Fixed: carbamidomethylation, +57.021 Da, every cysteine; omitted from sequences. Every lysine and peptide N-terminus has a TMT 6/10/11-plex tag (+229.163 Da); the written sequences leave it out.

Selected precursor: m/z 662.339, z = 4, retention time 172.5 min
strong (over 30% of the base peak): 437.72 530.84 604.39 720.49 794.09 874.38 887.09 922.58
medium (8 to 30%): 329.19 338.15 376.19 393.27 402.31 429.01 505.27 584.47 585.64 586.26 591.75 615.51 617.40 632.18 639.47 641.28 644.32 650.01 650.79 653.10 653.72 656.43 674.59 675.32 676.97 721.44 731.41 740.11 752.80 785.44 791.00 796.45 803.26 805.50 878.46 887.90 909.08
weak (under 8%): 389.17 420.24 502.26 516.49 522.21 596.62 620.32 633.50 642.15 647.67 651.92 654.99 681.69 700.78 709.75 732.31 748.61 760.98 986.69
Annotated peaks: 389.17: y3; 437.72: b7²⁺; 502.26: y4; 516.49: y9²⁺; 530.84: b8²⁺; 604.39: b4; 615.51: y16³⁺; 617.40: y5; 641.28: y11²⁺; 675.32: b5; 676.97: y12²⁺; 720.49: y13²⁺; 731.41: y6; 732.31: y6 M+1; 740.11: b12²⁺; 794.09: y14²⁺; 803.26: b6; 874.38: b7; 887.09: y15²⁺; 909.08: b15²⁺; 922.58: y16²⁺; 986.69: y17²⁺
Sequence: DSATAQAWFSAIHSNVNDLLTR (secure, 99%)
Modifications: only the fixed ones; Bonds covered: 15 of 21; Species: Homo sapiens; Observed mass: 2645.327 Da; Order taken from the database: D1-T4, S14-N15, L20-R22

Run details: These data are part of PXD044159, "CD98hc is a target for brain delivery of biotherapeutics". The biological source of the sample is Homo sapiens. Proteins were proteolysed with trypsin. MS2 spectra: CID, acquired on Orbitrap Fusion. Expect fragment mass errors of up to 0.5 m/z.